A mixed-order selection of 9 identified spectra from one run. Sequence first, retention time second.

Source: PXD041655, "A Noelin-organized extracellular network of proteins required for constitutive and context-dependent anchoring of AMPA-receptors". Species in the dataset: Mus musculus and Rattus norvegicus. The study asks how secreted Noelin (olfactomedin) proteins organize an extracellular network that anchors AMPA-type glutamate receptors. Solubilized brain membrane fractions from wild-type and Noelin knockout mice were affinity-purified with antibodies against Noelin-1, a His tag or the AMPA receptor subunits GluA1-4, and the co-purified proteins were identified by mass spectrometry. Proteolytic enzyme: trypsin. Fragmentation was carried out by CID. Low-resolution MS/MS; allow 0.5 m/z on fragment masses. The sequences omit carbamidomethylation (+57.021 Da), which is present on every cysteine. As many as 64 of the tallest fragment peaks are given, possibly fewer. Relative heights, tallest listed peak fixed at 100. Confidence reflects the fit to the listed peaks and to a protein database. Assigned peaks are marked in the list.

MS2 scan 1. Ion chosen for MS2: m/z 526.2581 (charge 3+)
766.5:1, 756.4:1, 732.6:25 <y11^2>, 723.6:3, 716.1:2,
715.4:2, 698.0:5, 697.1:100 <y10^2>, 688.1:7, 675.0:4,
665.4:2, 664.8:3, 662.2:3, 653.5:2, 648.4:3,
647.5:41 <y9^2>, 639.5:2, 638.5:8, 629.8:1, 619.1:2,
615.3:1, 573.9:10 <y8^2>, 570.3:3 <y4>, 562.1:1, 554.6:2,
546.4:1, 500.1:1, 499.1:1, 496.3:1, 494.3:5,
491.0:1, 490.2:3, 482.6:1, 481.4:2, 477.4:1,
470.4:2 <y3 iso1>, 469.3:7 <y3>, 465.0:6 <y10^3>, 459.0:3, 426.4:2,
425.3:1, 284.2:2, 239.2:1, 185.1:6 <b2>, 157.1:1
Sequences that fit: {"IAVFDKM[Oxidation]WTYMR": "99%"}
tR = 56.1 min

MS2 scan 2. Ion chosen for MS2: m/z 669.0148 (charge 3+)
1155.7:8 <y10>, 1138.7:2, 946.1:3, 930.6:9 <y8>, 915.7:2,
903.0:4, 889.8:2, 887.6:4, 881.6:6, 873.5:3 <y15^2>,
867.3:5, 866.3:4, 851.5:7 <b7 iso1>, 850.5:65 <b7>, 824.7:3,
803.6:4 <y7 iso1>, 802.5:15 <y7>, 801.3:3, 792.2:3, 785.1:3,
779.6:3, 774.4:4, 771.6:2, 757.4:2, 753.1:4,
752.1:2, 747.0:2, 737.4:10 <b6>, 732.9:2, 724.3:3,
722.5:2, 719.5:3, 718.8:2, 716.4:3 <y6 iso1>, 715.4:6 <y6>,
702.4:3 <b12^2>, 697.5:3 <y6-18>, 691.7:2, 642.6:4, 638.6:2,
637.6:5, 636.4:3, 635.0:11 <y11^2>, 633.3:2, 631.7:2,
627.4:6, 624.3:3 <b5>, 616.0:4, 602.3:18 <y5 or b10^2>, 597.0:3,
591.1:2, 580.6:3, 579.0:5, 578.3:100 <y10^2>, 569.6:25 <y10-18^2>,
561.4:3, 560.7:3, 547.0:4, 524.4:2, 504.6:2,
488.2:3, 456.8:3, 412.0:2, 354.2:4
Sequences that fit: {"MKGFCLIPQQSINEAIR": "99%"}
tR = 59.4 min

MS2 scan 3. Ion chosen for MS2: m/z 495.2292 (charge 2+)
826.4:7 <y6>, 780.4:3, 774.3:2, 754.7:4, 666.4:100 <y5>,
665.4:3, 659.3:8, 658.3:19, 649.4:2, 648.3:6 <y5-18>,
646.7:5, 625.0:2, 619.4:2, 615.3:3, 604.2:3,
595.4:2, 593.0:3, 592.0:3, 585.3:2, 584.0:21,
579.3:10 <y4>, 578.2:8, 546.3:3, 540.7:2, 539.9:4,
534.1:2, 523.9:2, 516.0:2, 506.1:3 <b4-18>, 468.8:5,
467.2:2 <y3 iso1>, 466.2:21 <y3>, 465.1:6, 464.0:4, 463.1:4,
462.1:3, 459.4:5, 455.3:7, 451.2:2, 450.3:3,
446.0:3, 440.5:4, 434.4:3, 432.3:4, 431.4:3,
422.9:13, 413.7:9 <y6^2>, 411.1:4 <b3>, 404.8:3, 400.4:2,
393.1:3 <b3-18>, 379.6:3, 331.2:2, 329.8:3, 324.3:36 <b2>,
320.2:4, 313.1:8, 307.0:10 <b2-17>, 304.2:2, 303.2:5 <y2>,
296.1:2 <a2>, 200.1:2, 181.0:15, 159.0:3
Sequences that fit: {"YCSLYQR": "98%"}
tR = 28.6 min

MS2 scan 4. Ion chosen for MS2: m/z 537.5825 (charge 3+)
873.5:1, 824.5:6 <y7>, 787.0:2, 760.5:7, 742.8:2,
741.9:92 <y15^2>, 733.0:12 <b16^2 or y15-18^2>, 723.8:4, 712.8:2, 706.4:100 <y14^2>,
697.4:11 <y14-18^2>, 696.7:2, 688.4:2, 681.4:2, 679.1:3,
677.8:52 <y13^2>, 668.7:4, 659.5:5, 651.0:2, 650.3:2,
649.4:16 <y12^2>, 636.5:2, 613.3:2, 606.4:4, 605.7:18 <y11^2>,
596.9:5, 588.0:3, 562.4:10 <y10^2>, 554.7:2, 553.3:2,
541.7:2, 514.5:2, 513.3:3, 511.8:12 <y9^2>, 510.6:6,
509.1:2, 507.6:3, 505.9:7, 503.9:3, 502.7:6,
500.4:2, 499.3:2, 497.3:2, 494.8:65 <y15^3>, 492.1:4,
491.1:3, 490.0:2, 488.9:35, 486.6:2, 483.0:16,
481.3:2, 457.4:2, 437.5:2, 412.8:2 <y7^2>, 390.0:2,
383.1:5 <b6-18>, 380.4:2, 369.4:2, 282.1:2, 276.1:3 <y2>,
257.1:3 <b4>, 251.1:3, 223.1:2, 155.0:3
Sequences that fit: {"GAAGGSSTPTPQHGEEK": "99%"}
tR = 13.7 min

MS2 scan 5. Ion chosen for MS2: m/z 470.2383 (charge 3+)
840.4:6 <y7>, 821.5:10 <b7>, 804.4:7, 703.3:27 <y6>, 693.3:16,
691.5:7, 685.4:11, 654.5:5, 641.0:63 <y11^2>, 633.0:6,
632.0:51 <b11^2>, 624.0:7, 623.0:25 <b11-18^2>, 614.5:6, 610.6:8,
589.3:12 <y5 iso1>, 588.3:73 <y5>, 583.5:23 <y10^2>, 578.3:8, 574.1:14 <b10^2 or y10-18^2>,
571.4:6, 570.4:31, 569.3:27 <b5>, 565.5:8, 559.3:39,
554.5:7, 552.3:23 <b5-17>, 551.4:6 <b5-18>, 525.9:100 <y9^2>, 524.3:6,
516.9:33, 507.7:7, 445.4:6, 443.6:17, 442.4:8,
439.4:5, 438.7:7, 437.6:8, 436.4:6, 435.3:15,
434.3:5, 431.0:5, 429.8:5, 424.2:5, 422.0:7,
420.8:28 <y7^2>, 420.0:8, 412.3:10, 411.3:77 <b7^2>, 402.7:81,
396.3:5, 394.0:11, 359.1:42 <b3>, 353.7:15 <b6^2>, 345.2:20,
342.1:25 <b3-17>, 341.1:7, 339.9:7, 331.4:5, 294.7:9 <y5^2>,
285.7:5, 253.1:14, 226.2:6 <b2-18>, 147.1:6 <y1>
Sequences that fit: {"KDDPLHDPTKDK": "99%"}
tR = 18.7 min

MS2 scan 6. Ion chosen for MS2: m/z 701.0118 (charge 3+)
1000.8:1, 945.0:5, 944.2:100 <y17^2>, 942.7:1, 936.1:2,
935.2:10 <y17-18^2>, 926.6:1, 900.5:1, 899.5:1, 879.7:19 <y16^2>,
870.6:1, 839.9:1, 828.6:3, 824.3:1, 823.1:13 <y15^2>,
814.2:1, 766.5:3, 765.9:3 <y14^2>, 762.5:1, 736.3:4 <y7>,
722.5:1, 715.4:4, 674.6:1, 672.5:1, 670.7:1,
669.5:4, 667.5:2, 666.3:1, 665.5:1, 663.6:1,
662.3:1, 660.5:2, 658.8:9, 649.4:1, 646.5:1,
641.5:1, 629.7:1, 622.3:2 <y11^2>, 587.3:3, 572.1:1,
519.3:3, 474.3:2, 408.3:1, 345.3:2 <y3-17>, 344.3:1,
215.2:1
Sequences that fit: {"TIELNSTVTDKYSAESSQK": "99%"}
tR = 40.2 min

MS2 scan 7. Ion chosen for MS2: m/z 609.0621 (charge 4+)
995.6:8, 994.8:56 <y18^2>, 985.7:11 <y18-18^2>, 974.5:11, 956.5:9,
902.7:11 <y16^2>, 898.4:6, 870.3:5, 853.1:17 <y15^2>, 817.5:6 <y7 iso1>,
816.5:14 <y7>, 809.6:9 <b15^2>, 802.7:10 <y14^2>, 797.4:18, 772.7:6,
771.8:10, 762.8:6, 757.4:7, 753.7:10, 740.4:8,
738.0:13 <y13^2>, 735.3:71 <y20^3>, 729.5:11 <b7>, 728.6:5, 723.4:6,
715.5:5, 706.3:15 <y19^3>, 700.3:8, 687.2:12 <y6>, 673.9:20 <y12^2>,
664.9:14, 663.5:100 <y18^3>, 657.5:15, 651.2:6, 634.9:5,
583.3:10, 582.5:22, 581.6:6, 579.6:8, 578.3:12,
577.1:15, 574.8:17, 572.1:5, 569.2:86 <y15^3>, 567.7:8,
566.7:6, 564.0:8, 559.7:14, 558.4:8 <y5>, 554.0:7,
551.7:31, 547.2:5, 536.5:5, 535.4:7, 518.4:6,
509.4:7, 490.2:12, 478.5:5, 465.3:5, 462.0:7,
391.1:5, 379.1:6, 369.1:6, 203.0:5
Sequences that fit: {"TESKPSVTEKEVSSKEEQSPVK": "99%"}
tR = 26.7 min

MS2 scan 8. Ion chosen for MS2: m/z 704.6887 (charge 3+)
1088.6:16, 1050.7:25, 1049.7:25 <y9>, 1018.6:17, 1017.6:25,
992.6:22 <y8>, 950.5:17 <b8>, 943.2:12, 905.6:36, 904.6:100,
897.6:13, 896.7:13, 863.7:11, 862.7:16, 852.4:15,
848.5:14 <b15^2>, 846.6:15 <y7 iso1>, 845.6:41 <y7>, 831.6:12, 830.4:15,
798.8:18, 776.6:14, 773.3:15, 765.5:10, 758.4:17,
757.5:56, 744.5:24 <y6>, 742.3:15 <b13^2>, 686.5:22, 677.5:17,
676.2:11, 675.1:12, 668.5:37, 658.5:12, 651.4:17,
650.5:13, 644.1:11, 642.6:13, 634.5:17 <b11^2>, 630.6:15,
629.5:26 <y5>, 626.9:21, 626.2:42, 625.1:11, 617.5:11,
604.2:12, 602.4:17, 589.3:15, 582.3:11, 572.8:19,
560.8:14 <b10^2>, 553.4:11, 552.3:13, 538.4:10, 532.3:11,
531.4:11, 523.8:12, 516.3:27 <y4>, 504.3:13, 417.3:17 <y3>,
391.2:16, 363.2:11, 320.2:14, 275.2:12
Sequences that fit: {"GYHYMLANLGFTDIVLER": "99%"}
tR = 81.2 min

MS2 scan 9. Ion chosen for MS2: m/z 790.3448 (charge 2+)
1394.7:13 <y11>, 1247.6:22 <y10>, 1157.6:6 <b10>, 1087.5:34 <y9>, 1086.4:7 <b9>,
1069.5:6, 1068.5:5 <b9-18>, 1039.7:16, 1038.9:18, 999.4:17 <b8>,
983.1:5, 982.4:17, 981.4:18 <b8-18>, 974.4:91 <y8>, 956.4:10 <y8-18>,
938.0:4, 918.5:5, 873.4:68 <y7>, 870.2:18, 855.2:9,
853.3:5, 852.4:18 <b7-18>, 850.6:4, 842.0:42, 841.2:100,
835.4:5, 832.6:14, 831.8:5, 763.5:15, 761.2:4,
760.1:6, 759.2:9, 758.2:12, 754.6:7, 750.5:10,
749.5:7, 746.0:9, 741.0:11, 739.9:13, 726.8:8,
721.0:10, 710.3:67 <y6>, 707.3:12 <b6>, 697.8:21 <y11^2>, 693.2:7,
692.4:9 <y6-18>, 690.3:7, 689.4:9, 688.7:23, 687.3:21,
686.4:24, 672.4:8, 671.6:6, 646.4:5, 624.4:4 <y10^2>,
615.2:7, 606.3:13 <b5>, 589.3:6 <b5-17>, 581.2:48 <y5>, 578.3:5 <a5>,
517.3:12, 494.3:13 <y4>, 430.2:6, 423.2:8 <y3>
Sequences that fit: {"GQFCLTYESAM[Oxidation]TR": "99%"}
tR = 45.1 min